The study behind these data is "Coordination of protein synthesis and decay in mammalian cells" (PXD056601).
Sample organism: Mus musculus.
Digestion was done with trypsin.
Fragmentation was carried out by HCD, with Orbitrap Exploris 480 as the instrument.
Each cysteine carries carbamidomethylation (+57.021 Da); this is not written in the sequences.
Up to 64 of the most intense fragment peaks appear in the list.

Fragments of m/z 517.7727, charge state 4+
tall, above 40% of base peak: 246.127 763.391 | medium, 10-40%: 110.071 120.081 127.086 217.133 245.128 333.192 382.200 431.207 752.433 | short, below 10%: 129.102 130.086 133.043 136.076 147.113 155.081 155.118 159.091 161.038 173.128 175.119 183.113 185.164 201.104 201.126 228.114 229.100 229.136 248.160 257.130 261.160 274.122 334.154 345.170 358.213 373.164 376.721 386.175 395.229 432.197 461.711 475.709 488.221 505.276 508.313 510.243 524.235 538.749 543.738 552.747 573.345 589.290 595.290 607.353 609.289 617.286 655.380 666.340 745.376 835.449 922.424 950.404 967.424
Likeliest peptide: GPSSEAMHLGHLVPFIFTK
Probability correct: 99%
Formula: C96H146N24O25S
Monoisotopic mass: 2067.0612 Da
Bonds covered: 10 of 18
From protein: Tryptophan--tRNA ligase, cytoplasmic (Wars1, P32921)
Species: Mus musculus
Order not fixed by the main ion series: G1-P2, S3-G10
Marked peaks: Imm-H = 110.071, Imm-F = 120.081, a2 = 127.086, y1-H2O = 129.102, y1-NH3 = 130.086, y1 = 147.113, b2 = 155.081, y2 = 248.160, internal PFI = 358.213, y6 2+ = 376.721, y3 = 395.229, y4 = 508.313, b11-H2O 2+ = 543.738, b11 2+ = 552.747, b12 2+ = 609.289, y5 = 655.380, y6 = 752.433, b10 = 967.424